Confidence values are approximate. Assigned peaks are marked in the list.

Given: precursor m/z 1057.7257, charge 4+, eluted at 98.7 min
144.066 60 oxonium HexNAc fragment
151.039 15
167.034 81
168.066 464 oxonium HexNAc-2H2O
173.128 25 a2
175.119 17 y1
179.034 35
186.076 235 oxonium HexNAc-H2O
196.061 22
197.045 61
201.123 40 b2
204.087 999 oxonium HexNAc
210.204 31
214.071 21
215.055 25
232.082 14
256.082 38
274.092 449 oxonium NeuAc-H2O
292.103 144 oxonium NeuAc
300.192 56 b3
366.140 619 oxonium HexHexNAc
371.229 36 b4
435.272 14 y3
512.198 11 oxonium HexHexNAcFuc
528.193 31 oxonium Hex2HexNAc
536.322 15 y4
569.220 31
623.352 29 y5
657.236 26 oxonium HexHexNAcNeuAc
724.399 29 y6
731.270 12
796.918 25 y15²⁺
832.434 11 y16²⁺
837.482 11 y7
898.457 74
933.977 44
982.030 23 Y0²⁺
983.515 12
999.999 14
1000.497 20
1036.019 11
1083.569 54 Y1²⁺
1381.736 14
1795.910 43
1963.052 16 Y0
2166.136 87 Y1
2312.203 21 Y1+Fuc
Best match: TVVAPSTEGGLN[Glycan:HexNAc5Hex5Fuc1NeuAc1]LTSTFLR with an M+2 precursor [good]
Mods: an N-glycan of composition HexNAc5Hex5Fuc1NeuAc1 on N12 | Chemical formula: C173H285N29O91 | Monoisotopic mass: 4224.8565 Da | Share of listed intensity explained: 85% | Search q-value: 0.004 | Protein match: Prostaglandin-H2 D-isomerase (Ptgds, O09114) | Taxon: Mus musculus

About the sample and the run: Species sampled: Mus musculus. Recorded for this sample: material: cerebrospinal fluid. The proteins underwent trypsin digestion. The peptide ions were fragmented by HCD; the mass spectrometer was Q Exactive HF.